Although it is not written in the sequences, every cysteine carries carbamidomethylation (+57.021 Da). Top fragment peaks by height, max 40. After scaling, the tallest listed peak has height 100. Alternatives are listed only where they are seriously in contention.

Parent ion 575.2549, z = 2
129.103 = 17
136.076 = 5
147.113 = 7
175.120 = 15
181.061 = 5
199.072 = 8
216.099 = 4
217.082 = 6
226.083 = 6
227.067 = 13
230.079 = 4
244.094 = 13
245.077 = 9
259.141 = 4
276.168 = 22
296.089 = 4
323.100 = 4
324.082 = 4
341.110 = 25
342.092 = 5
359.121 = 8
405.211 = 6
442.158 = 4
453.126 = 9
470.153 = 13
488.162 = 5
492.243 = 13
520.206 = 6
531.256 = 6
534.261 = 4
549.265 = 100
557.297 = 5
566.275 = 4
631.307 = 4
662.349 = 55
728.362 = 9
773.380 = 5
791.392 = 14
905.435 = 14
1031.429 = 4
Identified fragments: 175.120 -> y1, 276.168 -> y2, 405.211 -> y3, 492.243 -> y4, 549.265 -> y5, 662.349 -> y6, 791.392 -> y7, 905.435 -> y8, 245.077 -> b2, 359.121 -> b3, 488.162 -> b4, 259.141 -> y2-NH3, 531.256 -> y5-H2O, 773.380 -> y7-H2O, 227.067 -> b2-H2O, 341.110 -> b3-H2O, 342.092 -> b3-NH3, 470.153 -> b4-H2O, 217.082 -> a2, 216.099 -> int(NE-CO), 226.083 -> int(NE-H2O), 230.079 -> int(DN), 244.094 -> int(NE)
Assignment: EDNELGSETR (99%)
Mods: none
Chemical formula: C44H72N14O22
Mass error: +0.6 ppm
Explained intensity: 78%
Cleavages seen: 8 of 9
From protein: Heparan-alpha-glucosaminide N-acetyltransferase (A0A8R2M444)
Location: 157-166
Organism: Bombyx mori
Precursor neutral mass: 1148.495 Da

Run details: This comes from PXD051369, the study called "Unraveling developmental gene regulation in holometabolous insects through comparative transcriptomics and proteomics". In terms of species, the sample is from Bombyx mori. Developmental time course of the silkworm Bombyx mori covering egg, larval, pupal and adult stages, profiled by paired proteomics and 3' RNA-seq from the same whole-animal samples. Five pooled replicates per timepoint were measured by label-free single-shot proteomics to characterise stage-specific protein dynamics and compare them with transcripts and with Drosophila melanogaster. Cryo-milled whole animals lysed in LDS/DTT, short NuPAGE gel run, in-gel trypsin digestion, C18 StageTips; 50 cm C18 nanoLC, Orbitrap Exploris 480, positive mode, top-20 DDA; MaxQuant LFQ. Experimental condition: material: whole animal; time: pupa, day 3 post-pupation; stage: pupa. Cleaved with trypsin. Instrument: Orbitrap Exploris 480 (fragmentation by HCD).